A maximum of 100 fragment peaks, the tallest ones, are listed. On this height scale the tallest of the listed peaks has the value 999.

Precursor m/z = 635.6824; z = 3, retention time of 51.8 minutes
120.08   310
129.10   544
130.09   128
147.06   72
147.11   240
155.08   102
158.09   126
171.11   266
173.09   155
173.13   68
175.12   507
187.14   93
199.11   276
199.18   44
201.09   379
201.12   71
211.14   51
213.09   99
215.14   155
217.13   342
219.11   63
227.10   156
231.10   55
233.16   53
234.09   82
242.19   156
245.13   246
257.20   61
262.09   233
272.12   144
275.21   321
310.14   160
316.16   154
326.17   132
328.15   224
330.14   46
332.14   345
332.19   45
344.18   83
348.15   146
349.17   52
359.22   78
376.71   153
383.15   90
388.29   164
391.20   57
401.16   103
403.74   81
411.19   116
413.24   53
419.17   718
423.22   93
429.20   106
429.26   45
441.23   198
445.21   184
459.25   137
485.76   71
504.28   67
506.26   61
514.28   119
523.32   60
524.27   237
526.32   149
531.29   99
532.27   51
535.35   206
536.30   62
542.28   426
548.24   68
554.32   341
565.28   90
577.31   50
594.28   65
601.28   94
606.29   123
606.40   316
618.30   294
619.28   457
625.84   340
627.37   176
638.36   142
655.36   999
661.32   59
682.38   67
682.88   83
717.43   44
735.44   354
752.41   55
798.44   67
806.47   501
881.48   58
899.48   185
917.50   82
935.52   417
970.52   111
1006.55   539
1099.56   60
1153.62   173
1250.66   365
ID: TPETLLPFAEAEAFLKK
Reliability: highly likely, 90%
Other candidates: PTETLLPFAEAEAFLKK (less likely, 10%)
The order of two neighbouring residues is in doubt.
Calculated mass: 1904.0295 Da | Precursor mass error: -2.2 ppm | Bond coverage: 15 of 16 | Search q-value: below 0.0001 | Protein: MAP7 domain-containing protein 1 (MAP7D1, Q3KQU3) | Taxon: Homo sapiens | Precursor neutral mass: 1904.025 Da | Order taken from the database: T1-P2
Explained peaks, assuming the first:
| m/z | ion |
|---|---|
| 120.08 | immonium F |
| 129.10 | y1-H2O |
| 130.09 | y1-NH3 |
| 147.11 | y1 |
| 171.11 | a2 |
| 173.09 | internal AE-CO |
| 187.14 | internal TL-CO |
| 199.11 | b2 |
| 201.09 | internal AE |
| 211.14 | internal LP |
| 213.09 | internal ET-H2O |
| 215.14 | internal TL |
| 217.13 | internal PF-CO |
| 219.11 | internal FA |
| 227.10 | internal PE |
| 231.10 | internal ET |
| 242.19 | internal LK |
| 245.13 | internal PF |
| 257.20 | y2-H2O |
| 272.12 | internal AEA |
| 275.21 | y2 |
| 310.14 | b3-H2O |
| 316.16 | internal PFA |
| 326.17 | internal ETL-H2O |
| 328.15 | b3 |
| 344.18 | internal ETL |
| 348.15 | internal FAE |
| 359.22 | y6-H2O²⁺ |
| 388.29 | y3 |
| 401.16 | internal AEAE |
| 403.74 | y7²⁺ |
| 411.19 | b4-H2O |
| 429.20 | b4 |
| 441.23 | internal PETL |
| 445.21 | internal PFAE |
| 459.25 | y8-H2O²⁺ |
| 514.28 | a5 |
| 524.27 | b5-H2O |
| 535.35 | y4 |
| 542.28 | b5 |
| 554.32 | internal PETLL |
| 577.31 | y10²⁺ |
| 606.40 | y5 |
| 625.84 | y11²⁺ |
| 627.37 | a6 |
| 655.36 | b6 |
| 682.38 | y12²⁺ |
| 682.88 | y12²⁺+i |
| 717.43 | y6-H2O |
| 735.44 | y6 |
| 752.41 | b7 |
| 806.47 | y7 |
| 881.48 | b8-H2O |
| 899.48 | b8 |
| 917.50 | y8-H2O |
| 935.52 | y8 |
| 970.52 | b9 |
| 1006.55 | y9 |
| 1099.56 | b10 |
| 1153.62 | y10 |

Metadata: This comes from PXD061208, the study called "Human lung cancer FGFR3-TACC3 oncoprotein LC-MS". The analysed material came from Homo sapiens. Recorded for this sample: strain: A549; material: cell lysate immunoprecipitate; genotype: FGFR3 overexpression; extract: anti-FLAG immunoprecipitation. The enzyme used for digestion was trypsin. Which instrument and fragmentation? Orbitrap Exploris 480 and HCD.